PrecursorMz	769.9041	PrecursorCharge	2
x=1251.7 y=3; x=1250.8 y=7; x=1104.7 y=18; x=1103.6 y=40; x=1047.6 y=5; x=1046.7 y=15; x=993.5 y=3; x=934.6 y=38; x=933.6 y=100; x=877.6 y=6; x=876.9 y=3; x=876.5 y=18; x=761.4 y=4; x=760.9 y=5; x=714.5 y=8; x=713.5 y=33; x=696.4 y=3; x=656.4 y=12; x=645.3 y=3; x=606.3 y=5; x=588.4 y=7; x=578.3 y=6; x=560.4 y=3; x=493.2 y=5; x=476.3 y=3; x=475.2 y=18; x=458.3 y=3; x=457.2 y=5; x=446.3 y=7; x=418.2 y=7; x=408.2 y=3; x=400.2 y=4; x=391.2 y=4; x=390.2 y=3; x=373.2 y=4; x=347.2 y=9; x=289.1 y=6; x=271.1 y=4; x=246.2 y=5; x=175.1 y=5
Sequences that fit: {"SGGSFGIGYGPIVTAR": 0.99}
Calculated monoisotopic mass: 1537.7889 Da; Protein match: 1,4-dihydroxy-6-naphtoate synthase (mqnD, A9A4F3); Residues the ladder does not order: S1-S4, P11-I12
Peak identities:
933.6,y(9)
1103.6,y(11)
934.6,y(9) M+1
713.5,y(7)
475.2,b(6)-H2O
1104.7,y(11) M+1
876.5,y(8)
1046.7,y(10)
656.4,y(6)
347.2,y(3)
714.5,y(7) M+1
588.4,b(7)-H2O
1250.8,y(12)
446.3,y(4)
418.2,b(5)-H2O
289.1,b(4)
578.3,a(7)
760.9,p-H2O^2
175.1,y(1)
606.3,b(7)
1047.6,y(10) M+1
493.2,b(6)
246.2,y(2)
271.1,b(4)-H2O
1251.7,y(12) M+1
645.3,b(8)-H2O
476.3,b(6)-H2O M+1
696.4,y(7)-NH3
408.2,a(5)

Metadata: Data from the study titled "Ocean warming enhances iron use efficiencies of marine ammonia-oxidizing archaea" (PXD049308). Source organism: Nitrosopumilus maritimus SCM1. Conditions of this sample: strain: SCM1; material: whole cells; medium: trace metal clean medium with 1 mM ammonia. Protease for the digest: trypsin. Instrument used: Orbitrap Fusion. MS2 resolution: low (0.5 m/z tolerance).